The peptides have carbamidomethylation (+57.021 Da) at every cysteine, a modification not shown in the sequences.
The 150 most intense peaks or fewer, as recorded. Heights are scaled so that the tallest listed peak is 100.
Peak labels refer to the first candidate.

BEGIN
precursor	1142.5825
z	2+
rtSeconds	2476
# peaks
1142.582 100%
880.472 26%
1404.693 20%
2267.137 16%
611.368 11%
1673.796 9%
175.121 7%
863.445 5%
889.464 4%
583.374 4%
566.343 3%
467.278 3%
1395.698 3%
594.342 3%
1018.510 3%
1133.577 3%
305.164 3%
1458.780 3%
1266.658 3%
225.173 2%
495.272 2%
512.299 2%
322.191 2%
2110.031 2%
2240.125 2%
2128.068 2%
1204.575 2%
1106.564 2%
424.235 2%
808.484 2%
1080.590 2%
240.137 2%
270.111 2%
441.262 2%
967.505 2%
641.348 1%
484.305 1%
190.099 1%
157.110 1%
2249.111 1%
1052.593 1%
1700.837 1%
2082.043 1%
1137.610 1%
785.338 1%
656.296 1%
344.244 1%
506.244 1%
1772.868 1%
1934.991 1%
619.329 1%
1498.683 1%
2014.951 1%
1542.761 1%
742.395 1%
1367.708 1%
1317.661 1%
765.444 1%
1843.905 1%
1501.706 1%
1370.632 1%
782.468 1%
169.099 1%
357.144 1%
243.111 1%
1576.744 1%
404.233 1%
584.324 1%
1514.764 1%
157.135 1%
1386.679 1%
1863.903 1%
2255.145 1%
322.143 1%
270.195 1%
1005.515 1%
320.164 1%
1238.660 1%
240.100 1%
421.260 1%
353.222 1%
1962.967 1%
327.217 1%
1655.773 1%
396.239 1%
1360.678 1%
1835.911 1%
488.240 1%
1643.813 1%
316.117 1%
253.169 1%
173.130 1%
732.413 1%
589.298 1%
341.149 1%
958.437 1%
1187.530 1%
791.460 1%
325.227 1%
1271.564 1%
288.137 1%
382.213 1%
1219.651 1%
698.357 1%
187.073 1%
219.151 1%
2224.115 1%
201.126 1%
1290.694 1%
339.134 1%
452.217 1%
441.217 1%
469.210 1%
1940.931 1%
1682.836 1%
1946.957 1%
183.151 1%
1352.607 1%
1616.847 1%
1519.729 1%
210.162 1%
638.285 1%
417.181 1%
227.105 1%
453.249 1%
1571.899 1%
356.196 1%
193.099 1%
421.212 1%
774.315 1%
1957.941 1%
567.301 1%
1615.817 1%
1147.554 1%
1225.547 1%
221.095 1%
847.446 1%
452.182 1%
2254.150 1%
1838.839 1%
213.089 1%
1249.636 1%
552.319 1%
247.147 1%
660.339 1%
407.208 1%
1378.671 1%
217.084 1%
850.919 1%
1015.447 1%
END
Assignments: precursor^2+ = 1142.58; b9 = 880.47; y12 = 1404.69; b6 = 611.37; y15 = 1673.80; y1 = 175.12; b9-NH3 = 863.45; y7 = 889.46; a6 = 583.37; b14 = 1395.70; b6-NH3 = 594.34; y8 = 1018.51; precursor-H2O^2+ = 1133.58; y2-NH3 = 305.16; b13 = 1266.66; b5-NH3 = 495.27; b5 = 512.30; y2 = 322.19; b20 = 2110.03; y20 = 2128.07; y10 = 1204.58; b4-NH3 = 424.24; b11 = 1080.59; int(PGD) = 270.11; b4 = 441.26; b10 = 967.51; y5 = 641.35; a5 = 484.31; y1-H2O = 157.11; a11 = 1052.59; b17 = 1700.84; a20 = 2082.04; b12 = 1137.61; y16 = 1772.87; a19 = 1934.99; b15 = 1542.76; y6 = 742.40; a14 = 1367.71; y11 = 1317.66; b8 = 765.44; y17 = 1843.91; y13-H2O = 1501.71; int(PGDS) = 357.14; int(GNA) = 243.11; y14 = 1576.74; y3-NH3 = 404.23; y4 = 584.32; y12-H2O = 1386.68; b18 = 1863.90; int(TGY) = 322.14; b2 = 270.20; int(GYV) = 320.16; a13 = 1238.66; y3 = 421.26; b19 = 1962.97; b3 = 327.22; y15-H2O = 1655.77; a18 = 1835.91; b16 = 1643.81; int(GEE) = 316.12; b2-NH3 = 253.17; int(SI-CO) = 173.13; int(NAVP) = 382.21; b14^2+ = 698.36; int(GE) = 187.07; int(VF-CO) = 219.15; int(SI) = 201.13; int(FTGY) = 469.21; y18-NH3 = 1940.93; b17-H2O = 1682.84; y13 = 1519.73; int(IGNA) = 356.20; int(GY-CO) = 193.10; int(TGYV) = 421.21; y18 = 1957.94; y4-NH3 = 567.30; a16 = 1615.82; y9 = 1147.55; int(GY) = 221.10; b13-NH3 = 1249.64; int(VF) = 247.15; b14-NH3 = 1378.67; b17^2+ = 850.92
Shortlist:
  RIGNAVPGDSIGEEFTGYVFR 0.90
PTMs: none; Molecular formula: C102H154N28O32; Precursor mass error: +9.7 ppm; Bonds covered: 20 of 20; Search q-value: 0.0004; From protein: 40S ribosomal protein S6 (PF3D7_1342000, Q8IDR9); Residues: 31-51; Protein's organism: Plasmodium falciparum; Order not shown by the fragments: none

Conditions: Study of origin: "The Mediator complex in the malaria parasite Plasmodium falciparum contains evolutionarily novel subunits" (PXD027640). In terms of species, the sample is from Plasmodium falciparum 3D7. The sample: strain: 3D7; genotype: PfMed31 HA-tagged; treatment: bait: PfMed31-HA. Protease for the digest: trypsin. Instrument for these spectra: Q Exactive.